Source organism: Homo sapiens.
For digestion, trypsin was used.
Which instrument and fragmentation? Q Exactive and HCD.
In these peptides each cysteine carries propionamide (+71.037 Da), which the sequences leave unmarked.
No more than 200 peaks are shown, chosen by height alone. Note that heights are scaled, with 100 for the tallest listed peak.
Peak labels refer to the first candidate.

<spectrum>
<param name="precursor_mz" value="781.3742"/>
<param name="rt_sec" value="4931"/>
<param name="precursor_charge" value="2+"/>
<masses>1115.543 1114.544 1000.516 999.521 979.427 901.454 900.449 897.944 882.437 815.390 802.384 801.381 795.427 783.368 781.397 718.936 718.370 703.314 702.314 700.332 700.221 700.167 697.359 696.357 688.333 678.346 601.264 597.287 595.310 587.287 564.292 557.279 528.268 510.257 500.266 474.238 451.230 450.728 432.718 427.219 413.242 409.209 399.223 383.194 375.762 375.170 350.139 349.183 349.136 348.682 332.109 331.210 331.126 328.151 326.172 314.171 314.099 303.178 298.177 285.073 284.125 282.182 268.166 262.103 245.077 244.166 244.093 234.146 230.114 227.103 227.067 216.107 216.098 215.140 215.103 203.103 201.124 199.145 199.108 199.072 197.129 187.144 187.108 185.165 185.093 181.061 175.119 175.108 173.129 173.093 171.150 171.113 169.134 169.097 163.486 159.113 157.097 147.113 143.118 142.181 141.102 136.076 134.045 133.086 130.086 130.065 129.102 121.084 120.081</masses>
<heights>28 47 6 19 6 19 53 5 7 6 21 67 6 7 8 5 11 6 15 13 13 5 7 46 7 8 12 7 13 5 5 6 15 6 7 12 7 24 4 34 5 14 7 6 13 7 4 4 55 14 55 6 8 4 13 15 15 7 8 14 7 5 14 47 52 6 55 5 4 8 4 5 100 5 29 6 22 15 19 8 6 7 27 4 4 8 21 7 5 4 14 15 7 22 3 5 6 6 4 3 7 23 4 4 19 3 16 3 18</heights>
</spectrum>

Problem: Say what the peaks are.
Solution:
m/z 134.045: y1+
m/z 262.103: y2+
m/z 349.136: y3+
m/z 199.108: b2+
m/z 328.151: b3+
m/z 427.219: b4+
m/z 528.268: b5+
m/z 702.314: b6+
m/z 801.381: b7+
m/z 900.449: b8+
m/z 999.521: b9+
m/z 1114.544: b10+
m/z 244.093: y2-H2O+
m/z 245.077: y2-NH3+
m/z 331.126: y3-H2O+
m/z 332.109: y3-NH3+
m/z 409.209: b4-H2O+
m/z 510.257: b5-H2O+
m/z 783.368: b7-H2O+
m/z 882.437: b8-H2O+
m/z 171.113: a2+
m/z 399.223: a4+
m/z 159.113: int VS-CO
m/z 169.097: int VS-H2O
m/z 171.150: int VV-CO
m/z 173.129: int VT-CO
m/z 187.108: int VS
m/z 199.145: int VV
m/z 201.124: int VT
m/z 215.103: int VD
m/z 216.098: int SQ
m/z 227.103: int PE
m/z 314.171: int VVD
m/z 326.172: int PEV
m/z 375.170: int VTC
m/z 413.242: int VVVD
m/z 474.238: int VTCV
m/z 601.264: int PEVTC
m/z 700.332: int PEVTCV
m/z 216.107: int VD isotope
m/z 350.139: y3+ isotope
m/z 703.314: b6+ isotope
m/z 802.384: b7+ isotope
m/z 901.454: b8+ isotope
m/z 1000.516: b9+ isotope
m/z 1115.543: b10+ isotope

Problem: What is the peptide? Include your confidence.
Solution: TPEVTCVVVDVSQD [confident]

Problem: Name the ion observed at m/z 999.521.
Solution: At m/z 999.521: b9+, corresponding to the first 9 residues (TPEVTCVVV), charge 1+.